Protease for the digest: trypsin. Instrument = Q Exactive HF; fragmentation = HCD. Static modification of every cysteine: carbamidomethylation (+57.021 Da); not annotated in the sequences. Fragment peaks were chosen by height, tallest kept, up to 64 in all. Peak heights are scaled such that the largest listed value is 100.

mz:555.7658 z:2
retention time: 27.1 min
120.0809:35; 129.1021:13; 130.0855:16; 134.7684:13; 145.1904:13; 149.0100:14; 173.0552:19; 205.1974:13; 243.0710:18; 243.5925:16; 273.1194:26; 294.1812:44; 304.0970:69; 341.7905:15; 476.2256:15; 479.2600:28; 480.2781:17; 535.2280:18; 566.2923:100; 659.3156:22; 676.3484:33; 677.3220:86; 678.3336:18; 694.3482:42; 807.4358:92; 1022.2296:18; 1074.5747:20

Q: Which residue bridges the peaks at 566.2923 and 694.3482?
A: The gap comes to 128.0559. The residue that fits is glutamine (Q), residue mass 128.0586.

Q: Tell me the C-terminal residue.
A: Lysine [K].

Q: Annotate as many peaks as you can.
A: 294.18 -> y2 +FK; 479.26 -> y4 +GQ; 566.29 -> y5 +S; 694.35 -> y6 +Q; 807.44 -> y7 +L; 173.06 -> b2 +DG; 304.10 -> b3 +M; 129.10 -> y1-H2O; 130.09 -> y1-NH3; 677.32 -> y6-NH3; 273.12 -> internal-QSG; 120.08 -> imm(F)

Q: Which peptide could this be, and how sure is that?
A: DGMLQSGQFK
Confidence: confident, 99%
Not ruled out: none close